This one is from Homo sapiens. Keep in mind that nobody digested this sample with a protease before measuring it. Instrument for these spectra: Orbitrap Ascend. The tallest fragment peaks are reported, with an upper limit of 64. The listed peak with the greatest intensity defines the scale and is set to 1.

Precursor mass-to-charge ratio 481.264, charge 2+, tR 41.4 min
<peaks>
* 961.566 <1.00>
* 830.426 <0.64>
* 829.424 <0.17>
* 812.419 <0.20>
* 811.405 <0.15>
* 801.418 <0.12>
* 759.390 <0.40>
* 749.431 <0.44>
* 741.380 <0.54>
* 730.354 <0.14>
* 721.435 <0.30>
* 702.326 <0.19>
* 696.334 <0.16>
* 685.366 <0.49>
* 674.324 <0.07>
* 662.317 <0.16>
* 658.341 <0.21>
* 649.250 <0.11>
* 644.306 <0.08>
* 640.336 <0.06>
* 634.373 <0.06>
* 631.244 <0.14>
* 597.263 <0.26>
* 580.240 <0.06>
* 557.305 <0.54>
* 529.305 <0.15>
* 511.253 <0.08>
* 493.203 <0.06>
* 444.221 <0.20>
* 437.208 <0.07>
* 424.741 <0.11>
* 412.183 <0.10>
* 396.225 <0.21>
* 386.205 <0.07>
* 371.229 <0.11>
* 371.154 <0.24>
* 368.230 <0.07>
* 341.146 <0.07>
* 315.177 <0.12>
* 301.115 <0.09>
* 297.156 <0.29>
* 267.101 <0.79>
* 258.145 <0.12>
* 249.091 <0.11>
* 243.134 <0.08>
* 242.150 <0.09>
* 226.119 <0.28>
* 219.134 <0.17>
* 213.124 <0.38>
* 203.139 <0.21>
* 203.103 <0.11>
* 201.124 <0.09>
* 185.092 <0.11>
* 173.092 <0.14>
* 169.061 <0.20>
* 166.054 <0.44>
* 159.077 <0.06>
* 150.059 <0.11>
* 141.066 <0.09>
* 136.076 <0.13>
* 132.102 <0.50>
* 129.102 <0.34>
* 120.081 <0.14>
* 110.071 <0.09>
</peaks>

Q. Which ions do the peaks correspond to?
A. 132.102 (y1 +L), 203.139 (y2 +A), 258.145 (b2 +KE), 371.229 (b3 +I), 658.341 (b6 +TGE), 759.390 (b7 +T), 830.426 (b8 +A), 640.336 (b6-H2O), 741.380 (b7-H2O), 812.419 (b8-H2O)

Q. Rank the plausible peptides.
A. KEITGETAL (very high)

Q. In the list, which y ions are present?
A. y1 and y2.

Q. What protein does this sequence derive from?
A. Integrator complex subunit 6-like (INTS6L, Q5JSJ4), residues 474 to 482.

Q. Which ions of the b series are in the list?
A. b2, b3, b6, b7 and b8.

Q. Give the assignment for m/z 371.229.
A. Ion: b3. m/z: 371.229. Corresponds to the first 3 residues (KEI), charge 1+.